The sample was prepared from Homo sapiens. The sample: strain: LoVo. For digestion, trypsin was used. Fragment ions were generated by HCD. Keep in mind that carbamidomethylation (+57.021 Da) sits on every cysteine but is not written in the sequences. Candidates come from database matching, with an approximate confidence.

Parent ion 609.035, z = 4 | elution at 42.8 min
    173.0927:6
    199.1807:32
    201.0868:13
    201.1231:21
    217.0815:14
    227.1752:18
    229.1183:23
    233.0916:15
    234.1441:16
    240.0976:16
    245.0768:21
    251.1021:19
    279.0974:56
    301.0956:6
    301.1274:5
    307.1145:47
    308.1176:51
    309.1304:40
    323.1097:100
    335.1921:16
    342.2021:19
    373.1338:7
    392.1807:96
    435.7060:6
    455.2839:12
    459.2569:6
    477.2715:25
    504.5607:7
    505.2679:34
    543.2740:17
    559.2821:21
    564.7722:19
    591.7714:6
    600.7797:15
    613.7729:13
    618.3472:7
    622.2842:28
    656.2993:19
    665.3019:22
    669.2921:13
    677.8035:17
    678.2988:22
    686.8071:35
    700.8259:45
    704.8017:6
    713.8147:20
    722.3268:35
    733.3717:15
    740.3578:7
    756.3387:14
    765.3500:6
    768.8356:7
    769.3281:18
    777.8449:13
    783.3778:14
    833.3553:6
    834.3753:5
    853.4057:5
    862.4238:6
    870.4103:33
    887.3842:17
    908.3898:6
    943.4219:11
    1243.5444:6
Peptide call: YDLILDEQAEDSK(+43.01)SSHSHTSK [secure, 99%]
Matched intensity: 58%
Protein: Peptidyl-prolyl cis-trans isomerase-like 4 (PPIL4, Q8WUA2)
Protein positions: 363-383
Protein's organism: Homo sapiens
Peak identities:
392.1807  b3
279.0974  b2
722.3268  y13(2+)
686.8071  y12(2+)
505.2679  b4
870.4103  y8
199.1807  int LI-CO
622.2842  y11(2+)
477.2715  a4
229.1183  int DL
678.2988  y12-NH3(2+)
245.0768  int DE
559.2821  y5
201.1231  int DL-CO
713.8147  y13-NH3(2+)
564.7722  y10(2+)
342.2021  int DLI
251.1021  a2
227.1752  int LI
677.8035  y12-H2O(2+)
335.1921  y3
234.1441  y2
733.3717  b6
783.3778  y7
217.0815  int DE-CO
777.8449  y14-NH3(2+)
613.7729  y11-NH3(2+)
201.0868  int AE
455.2839  int DLIL
373.1338  int DEQ
618.3472  b5
908.3898  y16(2+)
862.4238  b7
435.7060  y8(2+)
173.0927  int AE-CO